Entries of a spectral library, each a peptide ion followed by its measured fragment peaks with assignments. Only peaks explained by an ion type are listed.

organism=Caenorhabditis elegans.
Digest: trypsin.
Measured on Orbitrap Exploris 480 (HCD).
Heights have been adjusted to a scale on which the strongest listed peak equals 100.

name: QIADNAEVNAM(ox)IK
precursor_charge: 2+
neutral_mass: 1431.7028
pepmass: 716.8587
mz_values: [129.1018, 130.0859, 147.1126, 187.0717, 214.1539, 224.1380, 225.1224, 230.0761, 242.1493, 260.1964, 295.1751, 296.1597, 301.1140, 313.1864, 407.2345, 410.2033, 411.1887, 478.2686, 525.2297, 592.3081, 596.2672, 691.3801, 707.8495, 756.4191, 820.4213, 891.4589, 1005.4951, 1056.5334, 1102.5227, 1120.5195, 1191.5604]
intensity_values: [16, 5, 12, 6, 100, 11, 10, 5, 25, 5, 9, 11, 7, 7, 5, 11, 6, 11, 8, 25, 18, 28, 61, 8, 36, 17, 14, 16, 5, 21, 54]
ann: ["y1-H2O", "y1-NH3", "y1", "int AD", "a2", "b2-H2O", "b2-NH3", "int DN", "b2", "y2", "b3-H2O", "b3-NH3", "int ADN", "b3", "y3", "b4-H2O", "b4-NH3", "y4", "b5-NH3", "y5", "b6-NH3", "y6", "p-H2O++", "y7-CH4SO", "y7", "y8", "y9", "y10-CH4SO", "y10-H2O", "y10", "y11"]
Conf.: near certain

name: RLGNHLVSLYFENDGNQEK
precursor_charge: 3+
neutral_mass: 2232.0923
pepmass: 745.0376
mz_values: [120.0796, 129.1017, 136.0747, 289.6600, 346.2016, 395.7346, 430.2462, 439.2536, 486.7882, 495.7874, 575.2717, 577.3184, 578.3143, 691.3938, 790.4615, 804.3359, 933.3813, 962.5753, 990.5820, 1080.4413, 1243.5009, 1443.6226]
intensity_values: [21, 22, 39, 79, 72, 49, 100, 61, 54, 16, 15, 25, 65, 16, 21, 31, 36, 16, 20, 57, 26, 21]
ann: ["immonium F", "y1-H2O", "immonium Y", "b5++", "b6++", "b7++", "b8-H2O++", "b8++", "b9-H2O++", "b9++", "y5", "b10++", "b5", "b6", "b7", "y7", "y8", "a9", "b9", "y9", "y10", "y12"]
Conf.: near certain

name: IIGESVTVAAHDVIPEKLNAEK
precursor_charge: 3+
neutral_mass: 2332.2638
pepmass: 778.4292
mz_values: [129.1015, 147.1118, 171.1120, 187.0703, 199.1793, 227.1742, 272.1605, 274.1024, 284.1954, 300.1521, 347.1908, 385.2439, 413.2371, 461.2316, 464.7548, 574.3154, 653.3574, 696.8773, 702.4110, 732.3901, 740.7332, 767.9125, 768.4119, 807.4391, 808.4305, 817.4434, 817.9440, 867.9684, 911.4868, 917.4995, 928.5026, 952.0184, 961.0183, 1025.5363, 1041.5856, 1045.0496, 1045.5460, 1054.0557, 1110.5975, 1140.6661, 1255.6780, 1292.6825, 1392.7467, 1463.7866, 1534.8076]
intensity_values: [2, 2, 2, 2, 100, 31, 2, 3, 7, 4, 2, 2, 3, 5, 6, 5, 3, 4, 3, 3, 2, 7, 7, 3, 2, 4, 5, 16, 2, 6, 34, 2, 18, 5, 7, 6, 9, 90, 12, 5, 7, 4, 9, 6, 7]
ann: ["y1-H2O", "y1", "int IG", "int GE", "a2", "b2", "int TVA", "int GES", "b3", "int IGE", "y3", "a4", "b4", "y4", "y8++", "y5", "int PEKLNA", "y12++", "y6", "y13++", "y21+++", "y14++", "y14++ 13C", "b16-H2O++", "y15-H2O++", "y15++", "y15++ 13C", "y16++", "y8-NH3", "y17++", "y8", "y18-H2O++", "y18++", "y19++", "y9", "y20-H2O++", "y20-NH3++", "y20++", "y21++", "y10", "y11", "b13", "y12", "y13", "y14"]
Conf.: near certain

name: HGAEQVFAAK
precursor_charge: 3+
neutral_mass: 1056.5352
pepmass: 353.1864
mz_values: [120.0803, 129.0663, 129.1016, 130.0856, 147.1121, 191.1174, 195.0879, 200.1373, 201.1210, 218.1486, 218.6306, 219.1119, 247.1433, 248.1143, 266.1236, 289.1864, 318.1814, 377.1532, 395.1661, 412.1927, 436.2540, 495.2315, 505.2098, 523.2226, 535.3190, 605.2708, 622.2892]
intensity_values: [99, 10, 97, 50, 100, 18, 26, 9, 6, 59, 19, 18, 6, 14, 30, 38, 8, 8, 49, 43, 63, 8, 6, 54, 12, 6, 9]
ann: ["immonium F", "int GA", "y1-H2O", "y1-NH3", "y1", "int FA-CO", "b2", "y2-H2O", "y2-NH3", "y2", "y4++", "int FA", "int VF", "b3-H2O", "b3", "y3", "int VFA", "b4-H2O", "b4", "b8-NH3++", "y4", "a5", "b5-H2O", "b5", "y5", "b6-NH3", "b6"]
Conf.: near certain

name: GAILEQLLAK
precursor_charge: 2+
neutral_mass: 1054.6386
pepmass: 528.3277
mz_values: [129.0657, 129.1022, 130.0848, 147.1115, 214.1554, 218.1492, 242.1491, 331.2318, 371.1908, 444.3108, 484.2761, 572.3763, 595.2979, 701.4163, 814.4984]
intensity_values: [13, 19, 9, 17, 13, 19, 52, 13, 26, 14, 13, 26, 25, 82, 100]
ann: ["b2", "y1-H2O", "y1-NH3", "y1", "a3", "y2", "b3", "y3", "int LEQ", "y4", "b5", "y5", "b6-NH3", "y6", "y7"]
Conf.: near certain

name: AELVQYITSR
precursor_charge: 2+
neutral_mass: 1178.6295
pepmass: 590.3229
mz_values: [136.0750, 173.0910, 175.1188, 185.1638, 187.1433, 201.0858, 213.1585, 215.1389, 228.1333, 243.1320, 262.1493, 286.1760, 292.1278, 314.1693, 341.2171, 363.1971, 375.1987, 384.2034, 385.2422, 391.1954, 413.2390, 476.2812, 639.3427, 749.3946, 750.3706, 767.3998, 849.4432, 866.4675, 962.5236]
intensity_values: [4, 27, 6, 19, 2, 76, 7, 3, 6, 2, 4, 5, 3, 51, 5, 19, 9, 2, 6, 2, 7, 19, 53, 5, 12, 100, 2, 53, 2]
ann: ["immonium Y", "a2", "y1", "int LV-CO", "int IT-CO", "b2", "int LV", "int IT", "int VQ", "int EL", "y2", "a3", "int QY", "b3", "int LVQ", "y3", "y6-H2O++", "y6++", "a4", "int VQY", "b4", "y4", "y5", "y6-H2O", "y6-NH3", "y6", "y7-NH3", "y7", "y8-NH3"]
Conf.: near certain